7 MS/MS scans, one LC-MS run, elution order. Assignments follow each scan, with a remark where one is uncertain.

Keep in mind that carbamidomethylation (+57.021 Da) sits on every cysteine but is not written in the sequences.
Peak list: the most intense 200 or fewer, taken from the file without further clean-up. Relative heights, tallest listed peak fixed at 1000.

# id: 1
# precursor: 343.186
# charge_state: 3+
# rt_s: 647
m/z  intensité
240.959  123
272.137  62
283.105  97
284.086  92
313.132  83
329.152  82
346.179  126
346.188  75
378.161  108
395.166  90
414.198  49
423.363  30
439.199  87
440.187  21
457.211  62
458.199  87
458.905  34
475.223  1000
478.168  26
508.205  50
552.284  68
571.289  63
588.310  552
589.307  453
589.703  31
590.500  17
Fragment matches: no assignments
Sequence: unidentified

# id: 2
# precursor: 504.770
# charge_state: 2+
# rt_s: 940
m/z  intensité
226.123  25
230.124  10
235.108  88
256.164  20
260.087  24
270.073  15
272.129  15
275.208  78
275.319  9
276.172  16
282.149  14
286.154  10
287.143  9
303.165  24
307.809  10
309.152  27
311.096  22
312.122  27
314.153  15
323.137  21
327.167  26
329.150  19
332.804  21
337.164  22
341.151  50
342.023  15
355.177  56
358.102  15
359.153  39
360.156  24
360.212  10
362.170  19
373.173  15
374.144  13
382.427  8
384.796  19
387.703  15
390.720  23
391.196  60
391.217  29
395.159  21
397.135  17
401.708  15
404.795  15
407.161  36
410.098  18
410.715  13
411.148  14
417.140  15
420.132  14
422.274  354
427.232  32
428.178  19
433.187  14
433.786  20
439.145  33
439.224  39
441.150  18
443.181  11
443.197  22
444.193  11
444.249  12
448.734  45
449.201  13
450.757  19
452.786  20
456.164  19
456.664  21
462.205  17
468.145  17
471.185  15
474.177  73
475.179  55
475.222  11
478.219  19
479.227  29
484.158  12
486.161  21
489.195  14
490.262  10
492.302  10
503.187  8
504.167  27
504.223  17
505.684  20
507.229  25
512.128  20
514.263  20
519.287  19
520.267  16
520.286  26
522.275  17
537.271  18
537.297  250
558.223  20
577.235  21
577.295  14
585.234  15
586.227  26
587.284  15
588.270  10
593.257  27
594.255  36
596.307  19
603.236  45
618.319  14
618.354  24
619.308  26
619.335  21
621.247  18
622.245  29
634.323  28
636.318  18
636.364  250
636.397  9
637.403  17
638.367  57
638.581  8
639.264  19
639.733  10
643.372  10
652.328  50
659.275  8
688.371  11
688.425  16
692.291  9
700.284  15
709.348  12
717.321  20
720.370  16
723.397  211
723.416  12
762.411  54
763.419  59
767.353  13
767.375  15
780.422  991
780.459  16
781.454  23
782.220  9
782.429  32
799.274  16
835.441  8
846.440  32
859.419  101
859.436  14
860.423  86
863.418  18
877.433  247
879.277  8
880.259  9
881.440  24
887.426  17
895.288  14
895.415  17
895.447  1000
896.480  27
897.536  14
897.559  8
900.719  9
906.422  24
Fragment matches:
- y2 +KK, 275.208
- y6, 723.397
- y7 +G, 780.422
- y7^2, 390.720
- y8 +D, 895.447
- b6, 621.247
- y5-NH3^2, 303.165
- y7-H2O, 762.411
- y8-H2O, 877.433
- y8-H2O^2, 439.224
- b6-H2O, 603.236
- a6, 593.257
- internal TM[Oxidation]SI, 449.201
Sequence: LDGTM[Oxidation]SIKK [90%]

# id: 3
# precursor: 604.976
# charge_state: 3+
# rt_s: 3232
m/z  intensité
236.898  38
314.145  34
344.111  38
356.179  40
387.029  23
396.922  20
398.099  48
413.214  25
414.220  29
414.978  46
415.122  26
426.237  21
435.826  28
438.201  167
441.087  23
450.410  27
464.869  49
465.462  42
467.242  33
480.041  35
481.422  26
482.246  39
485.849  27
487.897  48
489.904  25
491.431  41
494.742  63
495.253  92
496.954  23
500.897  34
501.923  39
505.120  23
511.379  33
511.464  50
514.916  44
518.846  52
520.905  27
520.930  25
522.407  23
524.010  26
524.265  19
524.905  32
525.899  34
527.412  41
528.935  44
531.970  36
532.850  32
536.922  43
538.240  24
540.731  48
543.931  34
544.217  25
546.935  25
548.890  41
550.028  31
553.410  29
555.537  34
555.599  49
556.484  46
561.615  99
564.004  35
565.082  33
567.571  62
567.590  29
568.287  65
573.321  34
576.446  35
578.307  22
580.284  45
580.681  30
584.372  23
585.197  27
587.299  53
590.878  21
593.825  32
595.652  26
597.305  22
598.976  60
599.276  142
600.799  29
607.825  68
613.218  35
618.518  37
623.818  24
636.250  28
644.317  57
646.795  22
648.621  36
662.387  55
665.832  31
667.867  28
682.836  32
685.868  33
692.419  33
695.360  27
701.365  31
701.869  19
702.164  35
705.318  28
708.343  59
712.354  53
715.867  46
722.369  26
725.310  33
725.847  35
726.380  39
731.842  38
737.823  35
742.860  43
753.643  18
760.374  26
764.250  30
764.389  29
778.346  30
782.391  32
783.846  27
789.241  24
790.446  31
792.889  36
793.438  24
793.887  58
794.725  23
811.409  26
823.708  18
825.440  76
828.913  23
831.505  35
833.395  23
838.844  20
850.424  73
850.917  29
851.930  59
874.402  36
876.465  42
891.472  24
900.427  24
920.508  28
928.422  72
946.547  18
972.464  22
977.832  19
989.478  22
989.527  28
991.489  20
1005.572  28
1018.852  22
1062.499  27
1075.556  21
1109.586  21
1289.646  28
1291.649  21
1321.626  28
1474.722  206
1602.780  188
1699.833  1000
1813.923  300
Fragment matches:
- y3 +GTH, 314.145
- y4 +V, 413.214
- y6 +AD, 599.276
- y7 +L, 712.354
- y8 +L, 825.440
- y13, 1474.722
- y14 +Q, 1602.780
- y15 +P, 1699.833
- y15^2, 850.424
- b4, 426.237
- b8^2, 494.742
- b10^2 +LL, 607.825
- y14-H2O^2, 792.889
- precursor-H2O^3, 598.976
- internal PQSYRQ, 760.374
Sequence: LPQSYRQDLLADVGTH [90%]

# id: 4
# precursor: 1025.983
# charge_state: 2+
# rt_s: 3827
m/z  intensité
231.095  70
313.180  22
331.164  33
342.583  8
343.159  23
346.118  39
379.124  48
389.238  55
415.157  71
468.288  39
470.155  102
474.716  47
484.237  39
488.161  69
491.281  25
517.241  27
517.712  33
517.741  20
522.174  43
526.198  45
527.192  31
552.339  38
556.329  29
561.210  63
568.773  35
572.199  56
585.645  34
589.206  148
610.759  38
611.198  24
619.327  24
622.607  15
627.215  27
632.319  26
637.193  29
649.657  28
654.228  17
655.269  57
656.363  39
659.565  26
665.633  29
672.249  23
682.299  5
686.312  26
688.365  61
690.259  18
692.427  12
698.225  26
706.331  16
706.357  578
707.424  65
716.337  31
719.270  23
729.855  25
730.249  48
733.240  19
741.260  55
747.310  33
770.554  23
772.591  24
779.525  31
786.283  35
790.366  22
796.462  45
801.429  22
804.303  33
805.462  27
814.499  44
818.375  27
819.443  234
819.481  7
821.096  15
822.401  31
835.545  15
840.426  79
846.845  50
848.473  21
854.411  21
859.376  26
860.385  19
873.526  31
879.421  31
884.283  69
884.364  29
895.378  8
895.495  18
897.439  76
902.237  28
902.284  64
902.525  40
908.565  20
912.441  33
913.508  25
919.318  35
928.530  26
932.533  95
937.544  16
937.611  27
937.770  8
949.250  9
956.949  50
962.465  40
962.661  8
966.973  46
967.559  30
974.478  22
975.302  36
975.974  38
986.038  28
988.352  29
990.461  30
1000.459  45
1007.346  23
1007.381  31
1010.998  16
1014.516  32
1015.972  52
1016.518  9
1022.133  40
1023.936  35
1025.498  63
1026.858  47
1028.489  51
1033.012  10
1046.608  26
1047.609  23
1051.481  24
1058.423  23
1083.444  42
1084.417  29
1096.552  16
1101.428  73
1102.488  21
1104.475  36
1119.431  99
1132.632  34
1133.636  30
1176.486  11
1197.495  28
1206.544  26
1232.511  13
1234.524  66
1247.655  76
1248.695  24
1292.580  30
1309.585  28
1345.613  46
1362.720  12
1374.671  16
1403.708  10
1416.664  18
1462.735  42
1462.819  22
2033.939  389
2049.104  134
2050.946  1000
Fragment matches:
- y3 +ELK, 389.238
- y5 +ET, 619.327
- y6 +S, 706.357
- y7 +I, 819.443
- y8 +I, 932.533
- y10 +SL, 1132.632
- y11 +D, 1247.655
- y13 +TN, 1462.735
- b4, 488.161
- b5 +T, 589.206
- b6 +T, 690.259
- b7 +N, 804.303
- b8 +D, 919.318
- b10 +SL, 1119.431
- b11 +I, 1232.511
- b12 +I, 1345.613
- y6-H2O, 688.365
- y7-H2O, 801.429
- b4-H2O, 470.155
- b6-H2O, 672.249
- b7-H2O, 786.283
- b8-NH3, 902.284
- b9-H2O, 988.352
- b10-H2O, 1101.428
- a2, 231.095
- a5, 561.210
- precursor, 2050.946
- y10 13C, 1133.636
Sequence: EENDTTNDSLIISETELK [90%]

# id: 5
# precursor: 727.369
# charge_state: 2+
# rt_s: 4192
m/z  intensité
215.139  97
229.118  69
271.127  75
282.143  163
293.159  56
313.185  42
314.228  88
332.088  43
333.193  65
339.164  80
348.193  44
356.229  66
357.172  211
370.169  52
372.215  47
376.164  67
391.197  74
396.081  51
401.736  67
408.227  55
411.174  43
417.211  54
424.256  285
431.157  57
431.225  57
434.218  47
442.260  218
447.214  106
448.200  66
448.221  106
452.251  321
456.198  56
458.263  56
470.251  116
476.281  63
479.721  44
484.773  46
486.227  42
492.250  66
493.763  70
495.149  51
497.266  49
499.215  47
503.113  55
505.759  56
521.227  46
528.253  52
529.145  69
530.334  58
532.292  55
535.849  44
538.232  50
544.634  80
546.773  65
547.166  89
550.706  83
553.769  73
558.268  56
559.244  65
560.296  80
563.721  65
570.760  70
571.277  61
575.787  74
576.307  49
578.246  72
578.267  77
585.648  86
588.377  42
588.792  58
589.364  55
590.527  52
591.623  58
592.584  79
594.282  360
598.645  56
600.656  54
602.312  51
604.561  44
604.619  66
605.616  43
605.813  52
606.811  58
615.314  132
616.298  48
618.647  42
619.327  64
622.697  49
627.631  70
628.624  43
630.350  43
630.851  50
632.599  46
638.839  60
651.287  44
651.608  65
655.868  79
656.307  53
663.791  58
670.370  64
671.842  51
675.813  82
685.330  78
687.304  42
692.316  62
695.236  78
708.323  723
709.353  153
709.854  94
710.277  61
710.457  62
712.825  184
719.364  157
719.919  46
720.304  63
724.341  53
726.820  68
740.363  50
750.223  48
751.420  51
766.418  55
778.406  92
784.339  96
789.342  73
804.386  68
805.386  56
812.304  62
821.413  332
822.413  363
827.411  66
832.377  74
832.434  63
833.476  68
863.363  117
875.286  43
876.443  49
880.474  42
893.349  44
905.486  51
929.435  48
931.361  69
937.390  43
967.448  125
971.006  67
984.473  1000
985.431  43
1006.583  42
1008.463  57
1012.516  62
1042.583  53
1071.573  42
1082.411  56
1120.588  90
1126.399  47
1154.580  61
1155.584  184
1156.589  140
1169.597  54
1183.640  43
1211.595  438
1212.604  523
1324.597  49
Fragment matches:
- y4, 447.214
- y5 +F, 594.282
- y6 +N, 708.323
- y7 +I, 821.413
- y8 +Y, 984.473
- y10 +GL, 1154.580
- y11 +G, 1211.595
- b4, 357.172
- b5 +L, 470.251
- y7-NH3, 804.386
- y8-NH3, 967.448
- b3-H2O, 282.143
- b4-H2O, 339.164
- b5-H2O, 452.251
- b6-H2O, 615.314
- a2, 215.139
- a5, 442.260
- internal YIN, 391.197
- y7-NH3 13C, 805.386
- y11 13C, 1212.604
Sequence: ELGGLYINFNADK [99%]

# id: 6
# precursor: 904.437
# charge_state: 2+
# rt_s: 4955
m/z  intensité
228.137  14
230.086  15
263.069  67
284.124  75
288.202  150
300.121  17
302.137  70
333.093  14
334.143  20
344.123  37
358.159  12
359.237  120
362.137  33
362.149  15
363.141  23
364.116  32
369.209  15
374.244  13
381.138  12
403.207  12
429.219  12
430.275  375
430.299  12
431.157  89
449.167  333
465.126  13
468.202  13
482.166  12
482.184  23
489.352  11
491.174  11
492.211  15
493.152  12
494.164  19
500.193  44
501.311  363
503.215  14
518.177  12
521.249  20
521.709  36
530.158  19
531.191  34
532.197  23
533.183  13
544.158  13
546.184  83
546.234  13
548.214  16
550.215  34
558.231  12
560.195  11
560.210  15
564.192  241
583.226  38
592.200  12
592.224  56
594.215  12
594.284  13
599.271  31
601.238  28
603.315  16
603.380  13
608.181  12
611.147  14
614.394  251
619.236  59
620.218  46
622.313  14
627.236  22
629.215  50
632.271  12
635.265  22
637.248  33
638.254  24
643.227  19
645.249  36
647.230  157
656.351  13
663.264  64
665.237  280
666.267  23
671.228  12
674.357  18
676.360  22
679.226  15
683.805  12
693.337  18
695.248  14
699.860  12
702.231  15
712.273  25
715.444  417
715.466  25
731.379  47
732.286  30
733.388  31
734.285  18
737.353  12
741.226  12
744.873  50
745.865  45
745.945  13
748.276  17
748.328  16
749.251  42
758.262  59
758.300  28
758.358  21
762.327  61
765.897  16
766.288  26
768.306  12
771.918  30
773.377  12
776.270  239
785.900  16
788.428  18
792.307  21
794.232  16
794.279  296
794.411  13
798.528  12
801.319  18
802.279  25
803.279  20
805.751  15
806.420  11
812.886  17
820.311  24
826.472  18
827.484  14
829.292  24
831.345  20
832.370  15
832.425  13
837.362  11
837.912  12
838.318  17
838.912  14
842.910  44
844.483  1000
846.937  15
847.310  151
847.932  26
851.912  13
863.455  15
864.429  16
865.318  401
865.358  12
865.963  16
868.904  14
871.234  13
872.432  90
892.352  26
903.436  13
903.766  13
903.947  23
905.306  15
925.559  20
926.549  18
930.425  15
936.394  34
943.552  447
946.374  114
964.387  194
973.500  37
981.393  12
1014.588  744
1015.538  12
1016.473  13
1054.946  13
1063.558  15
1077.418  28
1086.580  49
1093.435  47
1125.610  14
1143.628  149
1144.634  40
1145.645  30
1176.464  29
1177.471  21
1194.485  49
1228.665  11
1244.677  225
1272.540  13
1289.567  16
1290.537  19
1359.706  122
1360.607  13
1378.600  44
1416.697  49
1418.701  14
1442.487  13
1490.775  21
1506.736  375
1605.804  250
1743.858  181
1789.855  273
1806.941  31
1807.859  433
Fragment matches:
- y2 +LR, 288.202
- y3 +A, 359.237
- y4 +A, 430.275
- y5 +A, 501.311
- y6 +L, 614.394
- y7 +T, 715.444
- y8 +E, 844.483
- y9 +V, 943.552
- y10 +A, 1014.588
- y11 +E, 1143.628
- y12 +T, 1244.677
- y13 +D, 1359.706
- y14 +M[Oxidation], 1506.736
- y15 +V, 1605.804
- b4, 449.167
- b5 +D, 564.192
- b6 +T, 665.237
- b7 +E, 794.279
- b8 +A, 865.318
- b9 +V, 964.387
- b10 +E, 1093.435
- b11 +T, 1194.485
- b13 +LA, 1378.600
- y8-H2O, 826.472
- y11-H2O, 1125.610
- y14-H2O^2, 744.873
- y16-H2O^2, 837.912
- b3-H2O, 284.124
- b4-H2O, 431.157
- b5-CH4SO, 500.193
- b5-H2O, 546.184
- b6-H2O, 647.230
- b7-H2O, 776.270
- b8-CH4SO, 801.319
- b8-H2O, 847.310
- b9-H2O, 946.374
- b11-H2O, 1176.464
- a6, 637.248
- a7, 766.288
- a9, 936.394
- precursor-CH4SO^2, 872.432
- precursor, 1807.859
- internal M[Oxidation]D, 263.069
- internal SVM[Oxidation], 334.143
- internal VM[Oxidation]D, 362.137
- internal M[Oxidation]DT, 364.116
- a6 13C, 638.254
- y11 13C, 1144.634
- y11 13C2, 1145.645
- b11-H2O 13C, 1177.471
Sequence: DSVM[Oxidation]DTEAVETLAAALR [99%]

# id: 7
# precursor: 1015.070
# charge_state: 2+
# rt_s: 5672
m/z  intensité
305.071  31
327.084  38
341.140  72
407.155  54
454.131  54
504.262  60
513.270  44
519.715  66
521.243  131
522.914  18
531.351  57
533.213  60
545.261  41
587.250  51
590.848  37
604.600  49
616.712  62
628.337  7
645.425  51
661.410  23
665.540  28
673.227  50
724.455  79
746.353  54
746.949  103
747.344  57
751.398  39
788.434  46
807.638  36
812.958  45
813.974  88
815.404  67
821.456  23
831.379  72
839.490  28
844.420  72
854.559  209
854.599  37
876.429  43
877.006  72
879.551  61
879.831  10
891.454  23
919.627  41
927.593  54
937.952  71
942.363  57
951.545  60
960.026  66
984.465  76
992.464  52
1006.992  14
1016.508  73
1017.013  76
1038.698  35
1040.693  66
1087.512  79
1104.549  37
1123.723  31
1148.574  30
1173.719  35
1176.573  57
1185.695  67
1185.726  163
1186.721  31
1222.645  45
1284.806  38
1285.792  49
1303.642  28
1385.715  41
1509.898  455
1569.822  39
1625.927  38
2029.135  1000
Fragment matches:
- y5, 531.351
- y8 +PLI, 854.559
- y10 +LA, 1038.698
- y11 +M[Oxidation], 1185.726
- y12 +V, 1284.806
- y14 +PQ, 1509.898
- y15^2 +D, 812.958
- y16^2 +Q, 877.006
- b7, 844.420
- b9 +M[Oxidation]L, 1104.549
- b12 +APL, 1385.715
- y14-NH3^2, 746.949
- b9-NH3, 1087.512
- precursor, 2029.135
- internal YQD, 407.155
- y11 13C, 1186.721
Sequence: IYQDPQVM[Oxidation]LAPLISIALK [99%]

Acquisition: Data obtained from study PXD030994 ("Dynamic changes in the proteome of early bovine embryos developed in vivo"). The biological source of the sample is Bos taurus. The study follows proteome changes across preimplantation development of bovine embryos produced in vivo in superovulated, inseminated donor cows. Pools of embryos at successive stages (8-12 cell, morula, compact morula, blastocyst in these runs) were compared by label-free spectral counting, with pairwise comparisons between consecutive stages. The proteins were cleaved with trypsin. Instrument = timsTOF Pro.